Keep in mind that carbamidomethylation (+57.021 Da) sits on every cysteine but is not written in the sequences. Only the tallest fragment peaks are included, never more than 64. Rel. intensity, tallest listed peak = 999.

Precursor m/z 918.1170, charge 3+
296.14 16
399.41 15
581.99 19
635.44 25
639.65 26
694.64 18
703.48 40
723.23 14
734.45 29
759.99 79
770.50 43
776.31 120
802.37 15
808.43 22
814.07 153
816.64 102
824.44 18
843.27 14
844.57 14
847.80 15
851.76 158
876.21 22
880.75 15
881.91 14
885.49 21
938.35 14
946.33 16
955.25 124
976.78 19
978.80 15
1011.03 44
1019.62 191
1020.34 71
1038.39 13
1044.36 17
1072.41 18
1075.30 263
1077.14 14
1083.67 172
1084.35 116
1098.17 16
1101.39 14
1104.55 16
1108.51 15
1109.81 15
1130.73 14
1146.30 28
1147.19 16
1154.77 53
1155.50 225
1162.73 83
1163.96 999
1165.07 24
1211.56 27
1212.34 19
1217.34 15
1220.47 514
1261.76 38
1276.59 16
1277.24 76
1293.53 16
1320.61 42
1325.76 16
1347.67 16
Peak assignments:
  635.44 y5
  639.65 y11^2
  703.48 y12^2
  734.45 y6
  759.99 y13^2
  776.31 y19^3
  814.07 y20^3
  816.64 y14^2
  851.76 y21^3
  955.25 y16^2
  1019.62 y17^2
  1083.67 y18^2
  1154.77 y19-H2O^2
  1162.73 y10
  1163.96 y19^2
  1220.47 y20^2
  1320.61 y22^2
ID: ISILCQENYIIQDGEEIVCKDGR
Probability: 0.99
Molecular formula: C116H190N32O41S2
Precursor error: +3.1 ppm
Intensity explained: 65%
Backbone bonds with an ion: 14 of 22
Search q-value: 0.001
Observed mass: 2751.329 Da
Order taken from the database: N8-Y9, G14-I17, C19-R23

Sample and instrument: The sample was digested using trypsin. The mass spectrometer used was LTQ Orbitrap, with CID as the fragmentation method. Fragment masses are of low resolution, good to about 0.5 m/z.